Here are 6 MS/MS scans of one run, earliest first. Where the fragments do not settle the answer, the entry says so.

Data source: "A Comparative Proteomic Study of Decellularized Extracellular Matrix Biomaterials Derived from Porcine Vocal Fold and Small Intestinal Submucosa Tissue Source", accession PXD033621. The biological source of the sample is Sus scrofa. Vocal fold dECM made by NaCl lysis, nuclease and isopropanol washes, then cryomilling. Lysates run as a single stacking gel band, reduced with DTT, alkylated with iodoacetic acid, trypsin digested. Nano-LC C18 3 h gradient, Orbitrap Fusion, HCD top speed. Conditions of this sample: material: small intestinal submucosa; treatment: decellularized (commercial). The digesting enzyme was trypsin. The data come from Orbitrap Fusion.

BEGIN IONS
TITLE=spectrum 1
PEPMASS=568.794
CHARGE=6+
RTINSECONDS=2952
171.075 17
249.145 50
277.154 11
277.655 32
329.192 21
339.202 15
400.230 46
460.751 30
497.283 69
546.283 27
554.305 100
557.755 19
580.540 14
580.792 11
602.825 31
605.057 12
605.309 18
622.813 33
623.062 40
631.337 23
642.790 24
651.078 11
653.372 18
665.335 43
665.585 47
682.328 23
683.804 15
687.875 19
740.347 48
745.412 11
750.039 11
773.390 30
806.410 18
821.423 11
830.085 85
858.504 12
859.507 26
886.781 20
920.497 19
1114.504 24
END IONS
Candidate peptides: no peptide assigned

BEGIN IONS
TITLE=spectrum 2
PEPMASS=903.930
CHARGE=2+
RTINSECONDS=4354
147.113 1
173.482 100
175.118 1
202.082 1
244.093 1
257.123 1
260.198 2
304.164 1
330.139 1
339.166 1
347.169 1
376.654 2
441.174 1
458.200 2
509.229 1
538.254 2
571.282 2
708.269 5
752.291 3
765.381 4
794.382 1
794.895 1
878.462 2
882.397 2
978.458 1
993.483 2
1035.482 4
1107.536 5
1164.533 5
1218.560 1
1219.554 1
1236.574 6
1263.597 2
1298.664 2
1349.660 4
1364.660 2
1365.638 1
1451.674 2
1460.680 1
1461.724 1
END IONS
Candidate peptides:
1. SNQQLENDLNLM(diox)DIK | 0.90
Interpreted peaks: 147.113 = y1; 202.082 = b2; 260.198 = y2; 330.139 = b3; 441.174 = b4-17; 458.200 = b4; 538.254 = y4; 571.282 = b5; 765.381 = y6; 794.382 = y13-18^2; 878.462 = y7; 993.483 = y8; 1107.536 = y9; 1218.560 = y10-18; 1219.554 = y10-17; 1236.574 = y10; 1349.660 = y11; 1460.680 = y12-17

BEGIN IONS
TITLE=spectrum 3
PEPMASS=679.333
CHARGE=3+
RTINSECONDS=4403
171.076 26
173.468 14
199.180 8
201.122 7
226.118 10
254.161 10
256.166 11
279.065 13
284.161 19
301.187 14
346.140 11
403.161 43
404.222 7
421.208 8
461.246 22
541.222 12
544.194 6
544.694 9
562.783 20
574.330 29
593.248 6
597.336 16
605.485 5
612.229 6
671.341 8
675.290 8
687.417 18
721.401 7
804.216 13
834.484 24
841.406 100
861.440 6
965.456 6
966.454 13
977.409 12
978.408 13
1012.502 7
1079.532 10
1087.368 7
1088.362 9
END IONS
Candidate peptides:
1. RPTEIC(triox)DNPQFIIGGATR | 0.85
2. none of these | 0.15
Interpreted peaks: 226.118 = internal PQ; 254.161 = b2; 404.222 = y4; 461.246 = y5; 574.330 = y6; 593.248 = b10-17^2; 597.336 = b5; 675.290 = b11^2; 687.417 = y7; 834.484 = y8; 841.406 = y15^2; 977.409 = b8; 978.408 = b8+i

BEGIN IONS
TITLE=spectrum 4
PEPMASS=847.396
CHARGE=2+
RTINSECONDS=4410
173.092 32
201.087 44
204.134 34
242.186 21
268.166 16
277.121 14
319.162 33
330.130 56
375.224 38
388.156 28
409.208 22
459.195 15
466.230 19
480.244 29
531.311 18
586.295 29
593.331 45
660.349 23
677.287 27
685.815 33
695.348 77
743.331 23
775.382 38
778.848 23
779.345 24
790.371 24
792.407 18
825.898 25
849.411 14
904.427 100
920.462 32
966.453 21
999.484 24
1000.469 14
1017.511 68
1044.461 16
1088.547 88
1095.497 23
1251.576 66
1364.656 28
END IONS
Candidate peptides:
1. AEELM(diox)AIEDEGVLDK | 0.90
Interpreted peaks: 173.092 = a2; 201.087 = b2; 277.121 = internal LM(diox); 330.130 = b3; 375.224 = y3; 531.311 = y5; 660.349 = y6; 677.287 = b6; 775.382 = y7; 790.371 = b7; 904.427 = y8; 1017.511 = y9; 1088.547 = y10; 1251.576 = y11; 1364.656 = y12

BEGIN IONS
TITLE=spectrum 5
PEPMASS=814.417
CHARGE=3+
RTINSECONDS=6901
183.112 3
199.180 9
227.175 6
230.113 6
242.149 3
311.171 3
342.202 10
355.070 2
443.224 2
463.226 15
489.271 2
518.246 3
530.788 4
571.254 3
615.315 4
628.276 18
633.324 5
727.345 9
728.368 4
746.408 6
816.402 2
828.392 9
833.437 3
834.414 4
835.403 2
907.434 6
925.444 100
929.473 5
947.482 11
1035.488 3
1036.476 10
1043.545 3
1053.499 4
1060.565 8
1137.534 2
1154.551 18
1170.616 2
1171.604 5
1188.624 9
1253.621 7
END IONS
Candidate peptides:
1. LLDFGSLSNLQVTQPTVGM(diox)NFK | 0.85
2. none of these | 0.15
Interpreted peaks: 199.180 = a2; 227.175 = b2; 230.113 = internal TQ; 242.149 = internal LQ; 342.202 = b3; 443.224 = internal SNLQ; 463.226 = y8^2; 489.271 = b4; 518.246 = y9-18^2; 571.254 = y4; 615.315 = b6-18; 628.276 = y5; 633.324 = b6; 727.345 = y6; 746.408 = b7; 828.392 = y7; 833.437 = b8; 907.434 = y8-18; 925.444 = y8; 929.473 = b9-18; 947.482 = b9; 1035.488 = y9-18; 1036.476 = y9-17; 1043.545 = b10-17; 1053.499 = y9; 1060.565 = b10; 1154.551 = y10; 1170.616 = b11-18; 1171.604 = b11-17; 1188.624 = b11; 1253.621 = y11

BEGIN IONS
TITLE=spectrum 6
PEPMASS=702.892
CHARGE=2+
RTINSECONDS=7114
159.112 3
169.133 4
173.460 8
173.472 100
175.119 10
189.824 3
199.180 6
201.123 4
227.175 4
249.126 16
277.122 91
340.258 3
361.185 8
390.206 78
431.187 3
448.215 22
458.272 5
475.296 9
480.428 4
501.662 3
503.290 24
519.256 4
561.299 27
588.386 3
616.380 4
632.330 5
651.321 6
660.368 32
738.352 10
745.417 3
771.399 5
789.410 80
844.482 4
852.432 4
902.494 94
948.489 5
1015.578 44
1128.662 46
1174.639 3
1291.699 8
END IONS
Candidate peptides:
1. LM(diox)LLLEVISGER | 0.90
Interpreted peaks: 175.119 = y1; 199.180 = internal LL-28; 201.123 = internal IS; 227.175 = internal LL; 249.126 = a2; 277.122 = b2; 340.258 = internal LLL; 361.185 = y3; 390.206 = b3; 431.187 = y4-17; 448.215 = y4; 475.296 = a4; 503.290 = b4; 561.299 = y5; 616.380 = b5; 660.368 = y6; 745.417 = b6; 771.399 = y7-18; 789.410 = y7; 844.482 = b7; 902.494 = y8; 1015.578 = y9; 1128.662 = y10; 1291.699 = y11